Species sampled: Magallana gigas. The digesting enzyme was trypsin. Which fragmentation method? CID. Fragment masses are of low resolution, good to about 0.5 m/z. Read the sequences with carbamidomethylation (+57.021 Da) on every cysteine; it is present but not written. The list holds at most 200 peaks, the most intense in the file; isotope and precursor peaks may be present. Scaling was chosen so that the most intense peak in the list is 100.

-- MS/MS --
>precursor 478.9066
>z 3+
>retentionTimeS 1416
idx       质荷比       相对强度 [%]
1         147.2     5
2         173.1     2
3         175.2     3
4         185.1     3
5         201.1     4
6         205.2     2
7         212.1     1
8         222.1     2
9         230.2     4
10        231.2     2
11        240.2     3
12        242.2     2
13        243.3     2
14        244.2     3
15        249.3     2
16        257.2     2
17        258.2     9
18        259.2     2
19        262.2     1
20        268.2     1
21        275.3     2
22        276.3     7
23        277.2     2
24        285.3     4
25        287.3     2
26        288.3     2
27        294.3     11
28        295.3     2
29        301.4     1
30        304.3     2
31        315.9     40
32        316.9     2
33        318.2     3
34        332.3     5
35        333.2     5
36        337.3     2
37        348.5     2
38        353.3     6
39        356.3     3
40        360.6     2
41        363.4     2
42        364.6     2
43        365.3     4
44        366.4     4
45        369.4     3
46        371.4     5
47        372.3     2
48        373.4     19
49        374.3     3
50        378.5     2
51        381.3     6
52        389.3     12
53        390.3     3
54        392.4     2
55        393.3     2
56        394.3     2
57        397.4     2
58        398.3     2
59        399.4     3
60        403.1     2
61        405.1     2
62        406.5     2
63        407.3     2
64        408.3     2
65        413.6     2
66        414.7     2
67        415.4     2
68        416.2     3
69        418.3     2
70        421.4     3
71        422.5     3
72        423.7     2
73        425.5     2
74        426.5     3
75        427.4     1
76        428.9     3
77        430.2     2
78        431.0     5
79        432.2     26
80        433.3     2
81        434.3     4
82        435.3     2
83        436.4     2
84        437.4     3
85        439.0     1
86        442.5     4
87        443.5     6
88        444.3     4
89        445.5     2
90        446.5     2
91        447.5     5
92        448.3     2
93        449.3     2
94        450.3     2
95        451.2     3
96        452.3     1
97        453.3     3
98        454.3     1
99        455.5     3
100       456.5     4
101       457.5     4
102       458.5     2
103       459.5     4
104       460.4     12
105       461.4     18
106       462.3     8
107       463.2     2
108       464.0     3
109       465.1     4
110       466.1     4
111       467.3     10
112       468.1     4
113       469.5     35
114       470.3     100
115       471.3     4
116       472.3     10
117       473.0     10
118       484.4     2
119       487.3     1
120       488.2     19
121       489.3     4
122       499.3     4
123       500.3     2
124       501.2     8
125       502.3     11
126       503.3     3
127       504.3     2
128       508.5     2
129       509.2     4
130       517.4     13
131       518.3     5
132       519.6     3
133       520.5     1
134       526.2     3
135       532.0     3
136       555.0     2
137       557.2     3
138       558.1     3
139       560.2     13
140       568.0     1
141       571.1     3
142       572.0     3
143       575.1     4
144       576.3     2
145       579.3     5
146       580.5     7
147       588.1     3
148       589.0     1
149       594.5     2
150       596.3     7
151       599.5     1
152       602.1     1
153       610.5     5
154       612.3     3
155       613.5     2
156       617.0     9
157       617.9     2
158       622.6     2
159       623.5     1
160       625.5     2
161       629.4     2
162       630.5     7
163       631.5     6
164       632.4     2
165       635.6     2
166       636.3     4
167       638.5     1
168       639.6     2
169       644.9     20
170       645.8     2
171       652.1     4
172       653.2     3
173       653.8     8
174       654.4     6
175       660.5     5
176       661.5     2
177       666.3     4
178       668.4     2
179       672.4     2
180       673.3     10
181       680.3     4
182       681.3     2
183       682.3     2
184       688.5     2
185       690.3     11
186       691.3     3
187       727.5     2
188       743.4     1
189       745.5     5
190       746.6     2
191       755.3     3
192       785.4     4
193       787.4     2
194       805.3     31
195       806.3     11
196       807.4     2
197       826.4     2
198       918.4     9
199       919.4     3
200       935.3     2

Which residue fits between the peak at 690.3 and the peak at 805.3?
Between the peaks lies a gap of 115.0, matching aspartate (D), for which the residue mass is 115.0.

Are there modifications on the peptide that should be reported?
None to report.

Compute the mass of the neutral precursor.
1433.698 Da [(m/z − 1.00728) × 3].

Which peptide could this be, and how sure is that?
{"RSEDSDDIKIEK": "confident"}

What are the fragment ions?
470.3 (b4-H2O) | 315.9 (y5++) | 805.3 (b7) | 644.9 (b11++) | 488.2 (b4) | 373.4 (y6++) | 517.4 (y4) | 389.3 (y3) | 806.3 (b7 isotope) | 690.3 (b6) | 918.4 (b8) | 258.2 (y2-H2O) | 630.5 (y5) | 276.3 (y2) | 147.2 (y1) | 518.3 (y4 isotope) | 745.5 (y6) | 489.3 (b4 isotope) | 244.2 (b2) | 390.3 (y3 isotope) | 691.3 (b6 isotope) | 919.4 (b8 isotope) | 746.6 (y6 isotope)

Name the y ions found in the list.
y1, y2, y3, y4, y5 and y6.

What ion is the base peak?
At m/z 470.3 the ion is b4-H2O, which denotes the first 4 residues (RSED), charge 1+ after loss of water.

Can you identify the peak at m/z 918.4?
m/z 918.4 = b8; the first 8 residues (RSEDSDDI), charge 1+.

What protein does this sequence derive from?
Y+L amino acid transporter 2 (A0A8W8L4H5), residues 5 to 16; it is shared, with other genes numbering 2.